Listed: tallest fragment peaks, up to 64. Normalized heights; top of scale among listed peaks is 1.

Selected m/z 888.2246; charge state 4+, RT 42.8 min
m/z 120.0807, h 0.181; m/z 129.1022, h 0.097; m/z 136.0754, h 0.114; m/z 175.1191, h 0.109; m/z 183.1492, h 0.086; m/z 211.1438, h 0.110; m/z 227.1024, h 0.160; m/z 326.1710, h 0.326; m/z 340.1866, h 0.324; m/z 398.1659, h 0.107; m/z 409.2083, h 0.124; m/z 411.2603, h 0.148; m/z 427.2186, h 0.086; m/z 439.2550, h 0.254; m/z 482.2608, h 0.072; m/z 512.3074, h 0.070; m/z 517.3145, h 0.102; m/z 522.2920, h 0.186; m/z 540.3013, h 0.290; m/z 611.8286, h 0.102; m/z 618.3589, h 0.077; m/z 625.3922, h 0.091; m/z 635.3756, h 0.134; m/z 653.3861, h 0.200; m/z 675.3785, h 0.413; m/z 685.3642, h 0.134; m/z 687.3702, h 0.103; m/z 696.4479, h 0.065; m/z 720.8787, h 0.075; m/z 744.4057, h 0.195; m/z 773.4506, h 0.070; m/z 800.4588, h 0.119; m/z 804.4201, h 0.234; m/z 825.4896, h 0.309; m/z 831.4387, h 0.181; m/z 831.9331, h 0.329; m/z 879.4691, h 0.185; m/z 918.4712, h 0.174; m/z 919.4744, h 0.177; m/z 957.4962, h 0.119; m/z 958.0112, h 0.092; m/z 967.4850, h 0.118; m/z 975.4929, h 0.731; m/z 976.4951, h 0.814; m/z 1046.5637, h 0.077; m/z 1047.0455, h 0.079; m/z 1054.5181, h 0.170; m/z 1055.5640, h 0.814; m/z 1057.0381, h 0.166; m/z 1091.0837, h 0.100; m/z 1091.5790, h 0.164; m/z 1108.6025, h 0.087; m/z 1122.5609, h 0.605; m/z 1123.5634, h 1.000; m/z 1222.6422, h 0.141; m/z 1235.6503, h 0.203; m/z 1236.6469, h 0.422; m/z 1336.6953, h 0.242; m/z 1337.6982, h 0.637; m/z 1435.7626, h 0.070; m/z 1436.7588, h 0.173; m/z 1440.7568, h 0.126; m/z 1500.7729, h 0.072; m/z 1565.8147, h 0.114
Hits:
  KPMLLLEPGENFAPVEGVKYGLLSYEGTSALAR - high
Modified residues: none
Error: +2.9 ppm
Bond coverage: 17 of 32
Precursor neutral mass: 3548.869 Da
Stretches of unproven order: K1-P2, M3-L6, P8-E10, P14-V15, E16-K19, G21-L23, S29-A32
Explained peaks: 120.08 = F immonium, 136.08 = Y immonium, 175.12 = y1, 326.17 = int. PVE, 398.17 = int. PGEN, 482.26 = int. PVEGV, 517.31 = y5, 611.83 = b11^2, 618.36 = y6, 675.38 = y7, 685.36 = b12^2, 696.45 = b6, 720.88 = b13^2, 804.42 = y8, 825.49 = b7, 831.93 = y31^4, 957.50 = y18^2, 967.49 = y9, 1046.56 = y20-H2O^2, 1047.05 = y20-NH3^2, 1054.52 = y10, 1055.56 = y20^2, 1091.08 = y21^2, 1091.58 = b10-NH3, 1108.60 = b10, 1222.64 = b11, 1337.70 = y13, 1440.76 = b13, 1500.77 = y14
Probable second peptide in the scan: LPEVTLFGSSPELMVR (2+, m/z 887.98): 211.14 = b2, 340.19 = b3, 439.26 = b4, 540.30 = b5, 653.39 = b6, 744.41 = y6, 800.46 = b7, 831.44 = y7, 918.47 = y8, 975.49 = y9, 1122.56 = y10, 1235.65 = y11, 1336.70 = y12, 1435.76 = y13

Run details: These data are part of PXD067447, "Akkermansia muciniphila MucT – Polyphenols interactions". Species sampled: Akkermansia muciniphila ATCC BAA-835. Protein digestion was performed with trypsin. Fragment spectra were generated by HCD and measured on Orbitrap Exploris 480.